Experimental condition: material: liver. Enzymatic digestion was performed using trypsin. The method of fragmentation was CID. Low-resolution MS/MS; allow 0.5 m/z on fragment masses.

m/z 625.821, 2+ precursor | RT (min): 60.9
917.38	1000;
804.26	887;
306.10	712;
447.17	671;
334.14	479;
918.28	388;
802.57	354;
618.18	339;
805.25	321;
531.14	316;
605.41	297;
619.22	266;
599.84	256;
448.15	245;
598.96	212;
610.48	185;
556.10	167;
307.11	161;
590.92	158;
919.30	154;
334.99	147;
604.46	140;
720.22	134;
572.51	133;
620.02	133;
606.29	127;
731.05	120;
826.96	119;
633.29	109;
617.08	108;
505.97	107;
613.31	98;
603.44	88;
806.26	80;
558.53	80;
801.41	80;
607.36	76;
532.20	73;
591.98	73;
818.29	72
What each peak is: 306.10 -> a2+ | 334.14 -> b2+ | 447.17 -> b3+ | 448.15 -> b3+ isotope | 531.14 -> y4+ | 532.20 -> y4+ isotope | 618.18 -> y5+ | 633.29 -> b4+ | 720.22 -> b5+ | 804.26 -> y6+ | 805.25 -> y6+ isotope | 917.38 -> y7+ | 918.28 -> y7+ isotope
Potential peptides: {"[+57.0215]-YIIWSPVC[+57.0215]R": 0.70, "something unlisted": 0.30}